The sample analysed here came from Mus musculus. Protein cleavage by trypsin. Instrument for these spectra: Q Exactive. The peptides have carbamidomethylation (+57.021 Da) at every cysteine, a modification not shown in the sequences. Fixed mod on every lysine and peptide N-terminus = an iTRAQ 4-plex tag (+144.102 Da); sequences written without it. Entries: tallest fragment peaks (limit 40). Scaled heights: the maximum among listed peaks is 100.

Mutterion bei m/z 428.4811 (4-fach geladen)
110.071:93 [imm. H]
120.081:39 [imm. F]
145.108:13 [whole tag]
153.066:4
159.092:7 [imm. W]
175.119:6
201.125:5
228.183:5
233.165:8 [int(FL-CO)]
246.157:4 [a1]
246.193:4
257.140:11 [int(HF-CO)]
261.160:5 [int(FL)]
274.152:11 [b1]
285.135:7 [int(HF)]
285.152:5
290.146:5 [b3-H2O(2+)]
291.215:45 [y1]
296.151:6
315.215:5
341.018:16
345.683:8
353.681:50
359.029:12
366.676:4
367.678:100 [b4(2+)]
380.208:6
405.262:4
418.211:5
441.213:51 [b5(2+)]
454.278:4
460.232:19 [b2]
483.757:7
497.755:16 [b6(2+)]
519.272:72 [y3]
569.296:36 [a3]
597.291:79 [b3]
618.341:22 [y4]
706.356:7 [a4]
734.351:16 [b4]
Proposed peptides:
1. EWHHFLVVN(-17.03)MK (prob. 0.70)
2. none of these (prob. 0.30)
Neutral mass: 1709.895 Da